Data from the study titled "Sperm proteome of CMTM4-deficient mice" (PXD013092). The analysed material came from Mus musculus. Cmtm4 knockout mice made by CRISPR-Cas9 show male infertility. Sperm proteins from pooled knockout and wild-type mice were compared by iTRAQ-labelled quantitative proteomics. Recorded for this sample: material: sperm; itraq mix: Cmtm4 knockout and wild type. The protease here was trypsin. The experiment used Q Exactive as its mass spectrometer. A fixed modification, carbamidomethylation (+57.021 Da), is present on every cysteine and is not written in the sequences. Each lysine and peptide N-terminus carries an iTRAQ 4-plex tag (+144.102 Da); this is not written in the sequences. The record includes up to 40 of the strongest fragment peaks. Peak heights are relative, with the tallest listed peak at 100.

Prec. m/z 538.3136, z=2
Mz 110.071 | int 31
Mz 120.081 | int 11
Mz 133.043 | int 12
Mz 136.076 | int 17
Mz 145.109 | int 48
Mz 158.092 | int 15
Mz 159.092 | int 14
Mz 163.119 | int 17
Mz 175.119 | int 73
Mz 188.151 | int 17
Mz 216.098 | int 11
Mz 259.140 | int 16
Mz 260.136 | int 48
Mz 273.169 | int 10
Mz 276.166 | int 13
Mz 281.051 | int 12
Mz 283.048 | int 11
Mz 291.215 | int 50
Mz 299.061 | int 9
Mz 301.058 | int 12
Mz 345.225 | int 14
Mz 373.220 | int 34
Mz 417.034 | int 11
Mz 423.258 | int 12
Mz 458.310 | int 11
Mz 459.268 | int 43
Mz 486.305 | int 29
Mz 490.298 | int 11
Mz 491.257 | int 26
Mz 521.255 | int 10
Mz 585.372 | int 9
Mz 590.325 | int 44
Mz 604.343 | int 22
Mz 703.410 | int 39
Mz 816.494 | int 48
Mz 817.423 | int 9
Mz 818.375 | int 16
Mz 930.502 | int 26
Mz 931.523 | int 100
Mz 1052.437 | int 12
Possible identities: {"DLLVTNTR": "near certain, 99%"}
Share of listed intensity explained: 49% | Bond coverage: 6 of 7 | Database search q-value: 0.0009 | Observed mass: 1074.613 Da
Annotation:
Mz 110.071 | int 31 | annotation ?
Mz 120.081 | int 11 | annotation ?
Mz 133.043 | int 12 | annotation ?
Mz 136.076 | int 17 | annotation ?
Mz 145.109 | int 48 | annotation tag ion
Mz 158.092 | int 15 | annotation y1-17
Mz 159.092 | int 14 | annotation ?
Mz 163.119 | int 17 | annotation ?
Mz 175.119 | int 73 | annotation y1
Mz 188.151 | int 17 | annotation ?
Mz 216.098 | int 11 | annotation internal TN
Mz 259.140 | int 16 | annotation y2-17
Mz 260.136 | int 48 | annotation b1
Mz 273.169 | int 10 | annotation ?
Mz 276.166 | int 13 | annotation y2
Mz 281.051 | int 12 | annotation ?
Mz 283.048 | int 11 | annotation ?
Mz 291.215 | int 50 | annotation ?
Mz 299.061 | int 9 | annotation ?
Mz 301.058 | int 12 | annotation ?
Mz 345.225 | int 14 | annotation a2
Mz 373.220 | int 34 | annotation b2
Mz 417.034 | int 11 | annotation ?
Mz 423.258 | int 12 | annotation ?
Mz 458.310 | int 11 | annotation a3
Mz 459.268 | int 43 | annotation ?
Mz 486.305 | int 29 | annotation b3
Mz 490.298 | int 11 | annotation ?
Mz 491.257 | int 26 | annotation y4
Mz 521.255 | int 10 | annotation ?
Mz 585.372 | int 9 | annotation b4
Mz 590.325 | int 44 | annotation y5
Mz 604.343 | int 22 | annotation ?
Mz 703.410 | int 39 | annotation y6
Mz 816.494 | int 48 | annotation y7
Mz 817.423 | int 9 | annotation ?
Mz 818.375 | int 16 | annotation ?
Mz 930.502 | int 26 | annotation ?
Mz 931.523 | int 100 | annotation ?
Mz 1052.437 | int 12 | annotation ?